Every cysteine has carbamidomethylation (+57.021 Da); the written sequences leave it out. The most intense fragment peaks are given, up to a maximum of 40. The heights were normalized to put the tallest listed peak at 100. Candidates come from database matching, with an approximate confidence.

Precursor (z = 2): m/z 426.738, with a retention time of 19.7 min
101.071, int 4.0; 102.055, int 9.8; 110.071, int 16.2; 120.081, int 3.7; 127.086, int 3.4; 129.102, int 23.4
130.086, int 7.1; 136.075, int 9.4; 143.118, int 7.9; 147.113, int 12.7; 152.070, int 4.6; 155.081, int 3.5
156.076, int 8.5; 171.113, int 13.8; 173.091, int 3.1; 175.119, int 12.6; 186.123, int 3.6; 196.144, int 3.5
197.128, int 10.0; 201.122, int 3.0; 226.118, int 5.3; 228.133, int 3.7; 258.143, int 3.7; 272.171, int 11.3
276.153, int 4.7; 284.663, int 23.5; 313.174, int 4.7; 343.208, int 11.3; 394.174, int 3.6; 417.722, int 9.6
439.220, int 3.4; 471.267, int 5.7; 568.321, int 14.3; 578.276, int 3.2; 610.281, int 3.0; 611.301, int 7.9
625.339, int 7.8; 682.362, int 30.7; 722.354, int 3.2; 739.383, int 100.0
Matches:
1. IGGGPQAPR (confident)
Mods: none
Elemental formula: C36H61N13O11
Intensity explained: 64%
Bond coverage: 8 of 8
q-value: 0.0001
Order not fixed by the main ion series: none
Ions assigned: {"y1": 175.119, "y2": 272.171, "y3": 343.208, "y4": 471.267, "y5": 568.321, "y5++": 284.663, "y6": 625.339, "y6++": 313.174, "y7": 682.362, "y8": 739.383, "b2": 171.113, "b3": 228.133, "y5-NH3++": 276.153, "y8-NH3": 722.354, "a2": 143.118, "int. GP-CO": 127.086, "int. GP": 155.081, "int. PQ": 226.118, "Imm-Q": 101.071}

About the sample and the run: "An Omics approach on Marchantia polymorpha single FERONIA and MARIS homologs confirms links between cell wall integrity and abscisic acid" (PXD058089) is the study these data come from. Species sampled: Marchantia polymorpha. Thalli with rhizoids ground, urea/DTT extraction, chloroform-methanol precipitation, trypsin digest; pooled library SCX StageTip fractionation; EASY-nLC 1200 C18 nanoLC, Q Exactive Plus, data-dependent Top15 HCD. The sample: run type: fraction series; material: thallus with rhizoids; pooled conditions: Tak-1, Tak-2, Mpfer-1, Mpmri-1; extract: strong cation exchange fractionation; fraction: SCX fraction 7. Enzyme used for proteolysis: trypsin. Instrument: Q Exactive Plus (fragmentation by HCD).